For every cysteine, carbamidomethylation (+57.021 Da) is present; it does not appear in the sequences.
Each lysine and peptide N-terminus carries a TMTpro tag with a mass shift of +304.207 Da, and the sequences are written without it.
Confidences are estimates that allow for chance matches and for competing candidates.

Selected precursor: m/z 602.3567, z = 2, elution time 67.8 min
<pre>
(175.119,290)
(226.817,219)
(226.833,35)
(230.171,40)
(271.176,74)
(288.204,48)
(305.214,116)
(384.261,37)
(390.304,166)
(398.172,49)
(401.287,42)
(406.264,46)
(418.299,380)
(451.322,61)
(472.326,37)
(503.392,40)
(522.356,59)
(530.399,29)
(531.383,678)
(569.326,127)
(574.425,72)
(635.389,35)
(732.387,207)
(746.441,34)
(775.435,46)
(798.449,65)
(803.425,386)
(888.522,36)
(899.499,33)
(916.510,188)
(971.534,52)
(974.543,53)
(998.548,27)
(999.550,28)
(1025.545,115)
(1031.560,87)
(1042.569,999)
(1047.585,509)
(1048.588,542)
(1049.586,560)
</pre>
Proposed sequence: TYYALLR (almost certain, 99%)
PTMs: only the fixed ones; Precursor error: +0.4 ppm; Matched intensity: 27%; Backbone bonds with an ion: 6 of 6; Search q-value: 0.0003; Source protein: Pseudouridine synthase Rlu family protein (Bd1323, Q6MND5); Location: 91-97; Measured neutral mass: 1202.699 Da; Order not shown by the fragments: none
Peaks accounted for:
<pre>
(175.119,290) <y1>
(226.817,219) <unassigned>
(226.833,35) <unassigned>
(230.171,40) <unassigned>
(271.176,74) <y2-NH3>
(288.204,48) <y2>
(305.214,116) <whole tag>
(384.261,37) <y3-NH3>
(390.304,166) <unassigned>
(398.172,49) <internal YYA>
(401.287,42) <y3>
(406.264,46) <b1>
(418.299,380) <unassigned>
(451.322,61) <unassigned>
(472.326,37) <y4>
(503.392,40) <unassigned>
(522.356,59) <unassigned>
(530.399,29) <unassigned>
(531.383,678) <unassigned>
(569.326,127) <b2>
(574.425,72) <unassigned>
(635.389,35) <y5>
(732.387,207) <b3>
(746.441,34) <unassigned>
(775.435,46) <a4>
(798.449,65) <y6>
(803.425,386) <b4>
(888.522,36) <unassigned>
(899.499,33) <unassigned>
(916.510,188) <b5>
(971.534,52) <unassigned>
(974.543,53) <unassigned>
(998.548,27) <unassigned>
(999.550,28) <unassigned>
(1025.545,115) <unassigned>
(1031.560,87) <unassigned>
(1042.569,999) <unassigned>
(1047.585,509) <unassigned>
(1048.588,542) <unassigned>
(1049.586,560) <unassigned>
</pre>

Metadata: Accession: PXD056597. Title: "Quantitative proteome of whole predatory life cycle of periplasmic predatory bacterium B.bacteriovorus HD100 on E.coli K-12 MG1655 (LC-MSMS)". Origin (species): Bdellovibrio bacteriovorus HD100. Recorded for this sample: strain: HD100 and K-12 MG1655; material: cell pellet; genotype: wild type; medium: Ca/HEPES buffer. Proteins were proteolysed with trypsin. Data acquired on Orbitrap Fusion Lumos.